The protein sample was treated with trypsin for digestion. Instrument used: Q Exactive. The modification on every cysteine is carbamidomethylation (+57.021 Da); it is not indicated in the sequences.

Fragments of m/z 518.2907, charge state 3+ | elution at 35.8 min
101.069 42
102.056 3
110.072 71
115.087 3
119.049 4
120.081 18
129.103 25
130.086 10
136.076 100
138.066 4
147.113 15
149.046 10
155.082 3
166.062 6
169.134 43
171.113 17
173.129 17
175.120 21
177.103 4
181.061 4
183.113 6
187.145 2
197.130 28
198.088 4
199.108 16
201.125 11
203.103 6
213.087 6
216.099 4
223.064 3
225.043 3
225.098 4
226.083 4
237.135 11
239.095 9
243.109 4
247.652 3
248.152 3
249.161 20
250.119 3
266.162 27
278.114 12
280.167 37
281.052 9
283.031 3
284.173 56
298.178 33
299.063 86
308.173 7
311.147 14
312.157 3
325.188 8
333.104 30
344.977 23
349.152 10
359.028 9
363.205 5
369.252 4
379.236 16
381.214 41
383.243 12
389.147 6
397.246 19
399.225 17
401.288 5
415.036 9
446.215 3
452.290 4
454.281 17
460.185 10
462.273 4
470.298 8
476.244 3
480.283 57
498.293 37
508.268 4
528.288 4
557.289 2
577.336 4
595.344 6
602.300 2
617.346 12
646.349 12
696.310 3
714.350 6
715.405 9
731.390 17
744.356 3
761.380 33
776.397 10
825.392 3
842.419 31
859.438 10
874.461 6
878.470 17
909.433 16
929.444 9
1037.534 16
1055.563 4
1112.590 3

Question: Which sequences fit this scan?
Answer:
- TPVTVPVQNYAVHK [almost certain]

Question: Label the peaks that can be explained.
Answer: 110.072 [imm H]; 129.103 [y(1)-H2O]; 130.086 [y(1)-NH3]; 136.076 [imm Y]; 147.113 [y(1)]; 169.134 [internal PV-CO]; 171.113 [a(2)]; 173.129 [internal VT-CO]; 183.113 [internal VT-H2O]; 197.130 [internal PV]; 199.108 [b(2)]; 201.125 [internal VT]; 237.135 [internal VH]; 243.109 [internal QN]; 250.119 [internal NY-CO]; 266.162 [y(2)-H2O]; 278.114 [internal NY]; 280.167 [b(3)-H2O]; 284.173 [y(2)]; 298.178 [b(3)]; 308.173 [internal AVH]; 325.188 [internal PVQ]; 349.152 [internal NYA]; 381.214 [b(4)-H2O]; 383.243 [y(3)]; 397.246 [internal PVTV]; 399.225 [b(4)]; 454.281 [y(4)]; 470.298 [a(5)]; 480.283 [b(5)-H2O]; 498.293 [b(5)]; 528.288 [y(9)++]; 577.336 [b(6)-H2O]; 595.344 [b(6)]; 602.300 [internal PVQNY]; 617.346 [y(5)]; 714.350 [y(6)-NH3]; 731.390 [y(6)]; 842.419 [y(7)-NH3]; 859.438 [y(7)]; 1055.563 [y(9)]

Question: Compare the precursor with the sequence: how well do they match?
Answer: The deviation from the calculated m/z of 518.2876 is +6.0 ppm.

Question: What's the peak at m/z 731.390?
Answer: Peak at m/z 731.390, assigned y(6): the last 6 residues (NYAVHK), charge 1+.

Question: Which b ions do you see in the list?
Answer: b2, b3, b4, b5 and b6.

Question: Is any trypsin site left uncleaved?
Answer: Missed sites: 0.